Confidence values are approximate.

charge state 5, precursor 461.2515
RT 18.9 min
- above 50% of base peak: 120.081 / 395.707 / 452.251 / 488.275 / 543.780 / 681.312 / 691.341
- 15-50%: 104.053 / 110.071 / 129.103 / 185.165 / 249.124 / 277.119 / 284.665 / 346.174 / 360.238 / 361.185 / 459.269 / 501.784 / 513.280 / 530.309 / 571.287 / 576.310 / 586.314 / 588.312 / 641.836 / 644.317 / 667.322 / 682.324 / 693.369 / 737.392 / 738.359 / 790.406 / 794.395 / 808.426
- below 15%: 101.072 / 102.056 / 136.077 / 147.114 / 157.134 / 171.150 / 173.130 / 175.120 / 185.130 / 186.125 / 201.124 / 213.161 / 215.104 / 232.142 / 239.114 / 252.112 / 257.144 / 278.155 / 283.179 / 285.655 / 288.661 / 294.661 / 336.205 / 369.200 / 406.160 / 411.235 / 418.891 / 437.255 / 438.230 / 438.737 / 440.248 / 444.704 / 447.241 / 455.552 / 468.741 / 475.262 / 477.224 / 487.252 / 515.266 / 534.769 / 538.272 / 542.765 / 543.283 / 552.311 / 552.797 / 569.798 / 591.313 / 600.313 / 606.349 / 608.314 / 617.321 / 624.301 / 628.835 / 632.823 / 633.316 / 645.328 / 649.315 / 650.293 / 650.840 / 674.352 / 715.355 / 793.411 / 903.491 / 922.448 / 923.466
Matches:
1. VVHTPAHTEGGLTVLVDTDKGR, 99%
Modifications: none
Elemental formula: C99H164N30O33
Error: +5.8 ppm
Share of listed intensity explained: 35%
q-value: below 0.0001
From protein: Metallo-beta-lactamase family protein (DVU_2310, Q729P0)
Protein positions: 160-181
Protein's organism: Nitratidesulfovibrio vulgaris
Measured neutral mass: 2301.221 Da
Peak identities:
| m/z | ion |
|---|---|
| 102.056 | immonium E |
| 110.071 | immonium H |
| 171.150 | a2 |
| 175.120 | y1 |
| 232.142 | y2 |
| 288.661 | y5²⁺ |
| 336.205 | b3 |
| 346.174 | y6²⁺ |
| 360.238 | y3 |
| 395.707 | y7²⁺ |
| 437.255 | b4 |
| 452.251 | y8²⁺ |
| 475.262 | y4 |
| 501.784 | y9²⁺ |
| 515.266 | b10²⁺ |
| 534.769 | b11-H2O²⁺ |
| 543.780 | b11²⁺ |
| 552.311 | y10²⁺ |
| 576.310 | y5 |
| 591.313 | b12-H2O²⁺ |
| 600.313 | b12²⁺ |
| 641.836 | b13-H2O²⁺ |
| 650.840 | b13²⁺ |
| 691.341 | y6 |
| 790.406 | y7 |
| 903.491 | y8 |
Likely also present: IRQDMAEM(+15.99)IMK, charge 3, m/z 461.23; its peaks: y1 147.114, y2 278.155, b4 513.280, y4 538.272, b5 644.317, y5 667.322, b6 715.355, y6 738.359

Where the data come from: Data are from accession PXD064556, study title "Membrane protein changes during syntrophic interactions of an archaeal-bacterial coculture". Species in the dataset: Nitratidesulfovibrio vulgaris str. Hildenborough and Methanococcus maripaludis S2. Sample details: material: whole cells; medium: CCMA medium, anaerobic, 37 °C; time: stationary phase. The peptides result from digestion with trypsin. The instrument was Orbitrap Exploris 480, and the fragmentation method was HCD.